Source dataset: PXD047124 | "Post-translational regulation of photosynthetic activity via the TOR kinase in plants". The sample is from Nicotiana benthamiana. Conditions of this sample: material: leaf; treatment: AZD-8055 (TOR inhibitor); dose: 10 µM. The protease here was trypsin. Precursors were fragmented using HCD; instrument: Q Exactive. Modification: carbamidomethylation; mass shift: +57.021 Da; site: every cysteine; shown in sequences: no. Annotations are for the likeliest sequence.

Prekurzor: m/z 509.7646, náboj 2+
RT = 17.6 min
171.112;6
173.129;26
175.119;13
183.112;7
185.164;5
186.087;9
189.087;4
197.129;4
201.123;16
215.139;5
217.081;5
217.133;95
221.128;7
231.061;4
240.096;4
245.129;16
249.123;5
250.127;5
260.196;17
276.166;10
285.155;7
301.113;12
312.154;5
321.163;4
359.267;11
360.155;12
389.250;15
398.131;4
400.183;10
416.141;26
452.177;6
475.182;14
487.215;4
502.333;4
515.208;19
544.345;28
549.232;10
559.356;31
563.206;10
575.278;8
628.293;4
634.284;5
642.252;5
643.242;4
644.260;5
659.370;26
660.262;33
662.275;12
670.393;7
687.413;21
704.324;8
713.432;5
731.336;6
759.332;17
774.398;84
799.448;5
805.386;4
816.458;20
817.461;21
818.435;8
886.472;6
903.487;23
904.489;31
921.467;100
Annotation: y2 260.20, y3 359.27, y5 544.35, y6 659.37, y7 774.40, y8 921.47, b2 245.13, b3 360.16, b4 475.18, b6 660.26, b7 759.33, b6-H2O 642.25, b6-NH3 643.24, a2 217.13, a7 731.34, internal-GQ 186.09, internal-DD 231.06, internal-GQV 285.16, internal-DGQ 301.11, internal-DGQV 400.18, internal-DDGQ 416.14
Ranked matches:
* PFDDGQVIK, probability 0.99
Mods: none | Elemental formula: C46H71N11O15 | Theoretical neutral mass: 1017.5131 Da | Error: +1.5 ppm | Measured neutral mass: 1017.515 Da | Specificity: one end was not made by the enzyme